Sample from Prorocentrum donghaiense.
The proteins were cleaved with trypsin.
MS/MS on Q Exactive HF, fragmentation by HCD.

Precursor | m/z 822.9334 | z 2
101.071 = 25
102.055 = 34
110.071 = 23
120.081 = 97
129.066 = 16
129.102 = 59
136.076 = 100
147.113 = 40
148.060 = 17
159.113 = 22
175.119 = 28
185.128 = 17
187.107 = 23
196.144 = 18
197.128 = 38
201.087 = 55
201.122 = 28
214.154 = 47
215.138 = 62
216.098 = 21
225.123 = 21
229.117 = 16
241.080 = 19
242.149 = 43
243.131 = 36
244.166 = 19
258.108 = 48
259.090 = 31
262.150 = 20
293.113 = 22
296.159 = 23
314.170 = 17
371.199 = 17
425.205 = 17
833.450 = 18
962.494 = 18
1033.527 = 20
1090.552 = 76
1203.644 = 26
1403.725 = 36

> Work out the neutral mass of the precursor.
1643.852 Da, calculated as (m/z − 1.00728) × 2.

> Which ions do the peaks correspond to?
y10: 1090.55
int(GAE): 258.11
a2: 214.15
b2: 242.15
y13: 1403.73
E immonium: 102.06
y1: 175.12
y11: 1203.64
a1: 101.07
b3-NH3: 296.16
b2-NH3: 225.12
y9: 1033.53
y2: 262.15
y7: 833.45
y8: 962.49
b4-NH3: 425.21
int(LAE): 314.17

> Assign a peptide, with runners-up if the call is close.
QLAELGAEEVMLVSR
Confidence: firm, 99%